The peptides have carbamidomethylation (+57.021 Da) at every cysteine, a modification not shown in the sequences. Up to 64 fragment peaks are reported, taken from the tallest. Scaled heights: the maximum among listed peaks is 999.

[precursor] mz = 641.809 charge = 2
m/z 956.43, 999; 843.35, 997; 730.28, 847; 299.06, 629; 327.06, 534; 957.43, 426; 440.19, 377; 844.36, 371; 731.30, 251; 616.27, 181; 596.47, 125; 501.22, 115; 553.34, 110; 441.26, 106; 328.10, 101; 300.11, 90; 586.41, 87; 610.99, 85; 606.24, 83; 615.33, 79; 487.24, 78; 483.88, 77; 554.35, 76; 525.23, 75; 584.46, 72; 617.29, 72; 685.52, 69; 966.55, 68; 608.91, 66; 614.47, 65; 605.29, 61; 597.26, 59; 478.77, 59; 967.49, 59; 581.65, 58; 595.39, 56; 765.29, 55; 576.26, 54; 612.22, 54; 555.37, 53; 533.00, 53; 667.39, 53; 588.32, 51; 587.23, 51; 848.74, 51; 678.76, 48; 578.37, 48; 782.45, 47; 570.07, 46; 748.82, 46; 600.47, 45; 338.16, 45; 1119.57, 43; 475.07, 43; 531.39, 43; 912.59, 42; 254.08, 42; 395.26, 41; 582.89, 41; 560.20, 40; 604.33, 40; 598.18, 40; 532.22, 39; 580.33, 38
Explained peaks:
  299.06 a2
  327.06 b2
  338.16 y2
  440.19 b3
  441.26 b3+i
  478.77 y7^2
  501.22 y3
  525.23 a4
  553.34 b4
  616.27 y4
  617.29 y4+i
  667.39 b5
  730.28 y5
  731.30 y5+i
  765.29 b6-NH3
  782.45 b6
  843.35 y6
  844.36 y6+i
  956.43 y7
  957.43 y7+i
  1119.57 y8
Candidate: YYIINDYYR [0.99]
Calculated monoisotopic mass: 1281.6030 Da | Bonds covered: 7 of 8 | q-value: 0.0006 | Order not shown by the fragments: Y8-R9

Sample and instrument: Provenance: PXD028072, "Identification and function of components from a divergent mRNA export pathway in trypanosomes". Species: Trypanosoma cruzi Dm28c. The digestion used trypsin. Instrument: LTQ Orbitrap XL ETD. MS2 resolution: low (0.5 m/z tolerance).